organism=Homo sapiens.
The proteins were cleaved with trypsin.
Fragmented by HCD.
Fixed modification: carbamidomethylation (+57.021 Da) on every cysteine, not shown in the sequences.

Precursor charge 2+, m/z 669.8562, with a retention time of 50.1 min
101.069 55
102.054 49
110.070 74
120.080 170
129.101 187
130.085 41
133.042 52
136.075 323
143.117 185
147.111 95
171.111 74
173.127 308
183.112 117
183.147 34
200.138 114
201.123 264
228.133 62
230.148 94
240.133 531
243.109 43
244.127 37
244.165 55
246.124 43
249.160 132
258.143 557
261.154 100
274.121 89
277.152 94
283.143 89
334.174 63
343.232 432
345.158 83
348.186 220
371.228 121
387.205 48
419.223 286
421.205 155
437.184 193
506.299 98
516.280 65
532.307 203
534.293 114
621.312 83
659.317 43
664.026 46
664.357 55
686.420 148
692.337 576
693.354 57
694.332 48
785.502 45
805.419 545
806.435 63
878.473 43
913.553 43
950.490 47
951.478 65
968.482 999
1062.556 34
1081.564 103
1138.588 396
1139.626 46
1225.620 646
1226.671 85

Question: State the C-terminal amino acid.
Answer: Lysine, K.

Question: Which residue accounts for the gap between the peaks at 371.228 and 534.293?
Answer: The residue mass of tyrosine (Y) is 163.063, which matches the gap of 163.065.

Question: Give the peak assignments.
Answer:
| m/z | ion |
|---|---|
| 968.482 | y_8 |
| 1225.620 | y_11 |
| 692.337 | y_6 |
| 258.143 | b_3 |
| 805.419 | y_7 |
| 240.133 | b_3-H2O |
| 343.232 | a_4 |
| 1138.588 | y_10 |
| 136.075 | imm. Y |
| 173.127 | a_2 |
| 419.223 | y_4 |
| 201.123 | b_2 |
| 348.186 | y_3 |
| 532.307 | y_5 |
| 437.184 | internal YIC |
| 129.101 | y_1-H2O |
| 143.117 | internal GI-CO |
| 421.205 | internal SGIY |
| 249.160 | internal IY-CO |
| 371.228 | b_4 |
| 183.112 | b_2-H2O |
| 534.293 | b_5 |
| 1081.564 | y_9 |
| 261.154 | y_2 |
| 506.299 | a_5 |
| 147.111 | y_1 |
| 230.148 | a_3 |
| 277.152 | internal IY |
| 274.121 | internal IC |
| 345.158 | internal CIA |
| 171.111 | internal GI |
| 516.280 | b_5-H2O |
| 334.174 | internal GIY |
| 133.042 | imm. C(cam) |
| 387.205 | internal ICI |
| 246.124 | internal IC-CO |
| 130.085 | y_1-NH3 |
| 244.127 | y_2-NH3 |

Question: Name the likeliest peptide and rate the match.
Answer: ISGIYICIASNK [99%]